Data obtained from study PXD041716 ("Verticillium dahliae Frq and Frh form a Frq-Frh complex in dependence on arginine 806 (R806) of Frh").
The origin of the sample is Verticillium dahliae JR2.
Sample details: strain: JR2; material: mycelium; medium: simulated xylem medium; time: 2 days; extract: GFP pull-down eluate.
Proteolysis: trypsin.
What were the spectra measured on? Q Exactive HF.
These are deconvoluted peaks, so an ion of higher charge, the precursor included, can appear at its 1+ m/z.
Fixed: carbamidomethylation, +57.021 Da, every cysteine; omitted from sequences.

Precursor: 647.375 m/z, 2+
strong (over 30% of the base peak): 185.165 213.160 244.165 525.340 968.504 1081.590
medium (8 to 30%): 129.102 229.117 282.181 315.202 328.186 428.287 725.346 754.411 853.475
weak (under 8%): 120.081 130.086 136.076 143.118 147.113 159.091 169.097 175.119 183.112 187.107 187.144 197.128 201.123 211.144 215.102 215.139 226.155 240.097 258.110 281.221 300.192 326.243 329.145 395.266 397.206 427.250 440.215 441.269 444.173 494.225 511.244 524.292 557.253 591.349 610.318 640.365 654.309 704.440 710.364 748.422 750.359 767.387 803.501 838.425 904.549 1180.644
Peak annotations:
| m/z | ion |
|---|---|
| 185.17 | a2 |
| 213.16 | b2 |
| 525.34 | y5 |
| 1081.59 | y10 |
| 244.17 | y2 |
| 968.50 | y9 |
| 853.48 | y8 |
| 754.41 | y7 |
| 315.20 | y3 |
| 428.29 | y4 |
| 129.10 | y1-H2O |
| 229.12 | int(ID) |
| 282.18 | int(PLA) |
| 328.19 | int(VID) |
| 147.11 | y1 |
| 201.12 | int(ID-CO) |
| 226.16 | y2-H2O |
| 640.37 | y6 |
| 441.27 | b4 |
| 444.17 | int(DVND) |
| 211.14 | int(PL) |
| 130.09 | y1-NH3 |
| 397.21 | int(DPLA) |
| 187.11 | int(DV-CO) |
| 440.22 | int(NDPL) |
| 329.15 | int(DVN) |
| 215.10 | int(DV) |
| 169.10 | int(AP) |
| 326.24 | b3 |
First choice: IVIDVNDPLAPK
Chance of being right: 99%
PTMs: none; Protein match: Inorganic pyrophosphatase (BJF96_g1998, A0A2J8CCJ2); Position in protein: 159-170; Cleavage: one end was not made by the enzyme